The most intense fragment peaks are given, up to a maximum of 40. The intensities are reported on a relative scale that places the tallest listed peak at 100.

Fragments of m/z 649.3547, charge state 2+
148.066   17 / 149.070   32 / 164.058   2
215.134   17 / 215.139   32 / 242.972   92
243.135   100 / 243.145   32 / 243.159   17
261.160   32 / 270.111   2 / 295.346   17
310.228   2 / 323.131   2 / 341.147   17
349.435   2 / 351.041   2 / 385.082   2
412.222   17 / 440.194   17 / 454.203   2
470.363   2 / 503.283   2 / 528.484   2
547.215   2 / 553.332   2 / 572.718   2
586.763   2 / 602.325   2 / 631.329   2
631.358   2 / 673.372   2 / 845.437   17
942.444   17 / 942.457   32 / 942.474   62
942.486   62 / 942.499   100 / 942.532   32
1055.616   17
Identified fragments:
261.160,y2
503.283,y4
673.372,y6
845.437,y8
942.486,y9
243.135,b2
243.145,y2-H2O
215.139,a2
270.111,int(PDG)
341.147,int(PDGA)
Peptide call: LEIPDGAVLENK, 0.75; else LEIPDGAVIENK, 0.25
Leucine and isoleucine cannot be told apart here.
Observed mass: 1296.695 Da

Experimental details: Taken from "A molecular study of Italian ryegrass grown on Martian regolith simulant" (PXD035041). Sample source (organism): Lolium multiflorum. Digestion: trypsin. The experiment used TripleTOF 6600 as its mass spectrometer.